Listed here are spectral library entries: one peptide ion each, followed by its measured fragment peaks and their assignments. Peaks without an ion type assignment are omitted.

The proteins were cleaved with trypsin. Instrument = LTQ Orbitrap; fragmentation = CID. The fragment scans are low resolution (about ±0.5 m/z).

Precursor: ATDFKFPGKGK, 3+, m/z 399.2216
MZ:173.13, height:6, assignment:b2
MZ:375.60, height:10, assignment:y10^3+
MZ:381.29, height:12, assignment:y7^2+
MZ:454.84, height:24, assignment:y8^2+
MZ:486.51, height:8, assignment:y5
MZ:497.15, height:9, assignment:b9^2+
MZ:512.48, height:100, assignment:y9^2+
MZ:562.87, height:17, assignment:y10^2+
Conf.: confident

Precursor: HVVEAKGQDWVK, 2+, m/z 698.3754
MZ:209.19, height:14, assignment:a2
MZ:237.21, height:23, assignment:b2
MZ:318.21, height:20, assignment:b3-H2O
MZ:336.26, height:5, assignment:b3
MZ:432.37, height:29, assignment:y3
MZ:465.36, height:12, assignment:b4
MZ:536.34, height:20, assignment:b5
MZ:575.99, height:8, assignment:b10^2+
MZ:625.66, height:28, assignment:b11^2+
MZ:629.92, height:19, assignment:y11^2+
MZ:664.45, height:14, assignment:b6
MZ:665.50, height:5, assignment:b6 13C
MZ:732.44, height:46, assignment:y6
MZ:733.58, height:11, assignment:y6 13C
MZ:849.67, height:6, assignment:b8
MZ:860.73, height:16, assignment:y7
MZ:861.72, height:5, assignment:y7 13C
MZ:931.46, height:29, assignment:y8
MZ:932.57, height:9, assignment:y8 13C
MZ:964.52, height:54, assignment:b9
MZ:965.59, height:22, assignment:b9 13C
MZ:1042.68, height:7, assignment:y9-H2O
MZ:1060.57, height:22, assignment:y9
MZ:1061.69, height:10, assignment:y9 13C
MZ:1141.66, height:8, assignment:y10-H2O
MZ:1150.65, height:5, assignment:b10
MZ:1159.64, height:100, assignment:y10
MZ:1160.74, height:46, assignment:y10 13C
MZ:1249.72, height:7, assignment:b11
MZ:1258.73, height:5, assignment:y11
MZ:1259.83, height:5, assignment:y11 13C
Conf.: confident

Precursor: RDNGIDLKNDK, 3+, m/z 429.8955
MZ:272.17, height:6, assignment:b2
MZ:309.31, height:100, assignment:y5^2+
MZ:366.72, height:16, assignment:y6^2+
MZ:376.30, height:15, assignment:y3
MZ:414.33, height:6, assignment:y7-H2O^2+
MZ:443.23, height:31, assignment:b4
MZ:504.39, height:11, assignment:y4
MZ:556.51, height:18, assignment:b5
MZ:571.58, height:41, assignment:b10^2+
MZ:617.54, height:6, assignment:y5
MZ:671.37, height:70, assignment:b6
MZ:672.34, height:21, assignment:b6 13C
MZ:732.45, height:12, assignment:y6
MZ:784.47, height:6, assignment:b7
Conf.: confident

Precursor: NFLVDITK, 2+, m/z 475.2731
MZ:234.12, height:34, assignment:a2
MZ:248.23, height:2, assignment:y2
MZ:262.09, height:26, assignment:b2
MZ:375.22, height:25, assignment:b3
MZ:418.34, height:5, assignment:y7^2+
MZ:446.24, height:5, assignment:a4
MZ:457.45, height:4, assignment:b4-NH3
MZ:458.36, height:13, assignment:y4-H2O
MZ:466.64, height:27, assignment:parent-H2O^2+
MZ:575.48, height:38, assignment:y5
MZ:688.53, height:100, assignment:y6
Conf.: confident